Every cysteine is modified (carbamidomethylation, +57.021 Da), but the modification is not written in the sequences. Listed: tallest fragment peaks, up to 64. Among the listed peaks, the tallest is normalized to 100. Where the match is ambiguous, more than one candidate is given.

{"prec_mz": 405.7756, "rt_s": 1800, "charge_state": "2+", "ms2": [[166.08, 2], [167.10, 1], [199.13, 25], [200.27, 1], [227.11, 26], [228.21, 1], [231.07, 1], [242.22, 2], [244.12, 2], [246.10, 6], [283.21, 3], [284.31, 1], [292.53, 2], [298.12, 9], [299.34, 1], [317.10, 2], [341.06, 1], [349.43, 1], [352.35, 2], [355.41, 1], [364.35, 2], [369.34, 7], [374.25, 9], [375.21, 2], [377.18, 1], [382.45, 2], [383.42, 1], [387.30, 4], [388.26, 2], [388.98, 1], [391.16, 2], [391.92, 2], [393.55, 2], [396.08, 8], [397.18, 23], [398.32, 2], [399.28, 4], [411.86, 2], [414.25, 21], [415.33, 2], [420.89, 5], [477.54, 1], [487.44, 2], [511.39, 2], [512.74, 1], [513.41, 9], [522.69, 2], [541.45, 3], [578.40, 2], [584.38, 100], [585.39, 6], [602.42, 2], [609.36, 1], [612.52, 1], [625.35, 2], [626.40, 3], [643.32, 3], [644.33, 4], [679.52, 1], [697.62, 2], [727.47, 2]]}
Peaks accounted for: 317.10: y3 | 414.25: y4 | 513.41: y5 | 584.38: y6 | 227.11: b2 | 298.12: b3 | 242.22: y2-H2O | 199.13: a2 | 415.33: y4 13C | 585.39: y6 13C
Rank 1: IIAVPGKL - almost certain
Mods: none; Elemental formula: C39H71N9O9; Calculated mass: 809.5375 Da; Precursor error: -1.0 ppm; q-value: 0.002; Organism: Bacillus subtilis; Precursor neutral mass: 809.537 Da; Termini: one end was not made by the enzyme; Order not fixed by the main ion series: G6-L8

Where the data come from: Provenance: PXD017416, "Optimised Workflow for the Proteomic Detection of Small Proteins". This one is from Bacillus subtilis subsp. subtilis str. 168. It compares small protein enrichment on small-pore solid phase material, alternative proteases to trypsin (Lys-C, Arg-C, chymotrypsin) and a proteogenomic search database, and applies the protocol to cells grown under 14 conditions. Sample conditions: strain: 168 trp+; material: cells (intracellular proteins); extract: Lys-C digest; method: LTQ Orbitrap Elite, CID. Proteins were proteolysed with trypsin. Precursors were fragmented using CID. The fragment scans are low resolution (about ±0.5 m/z).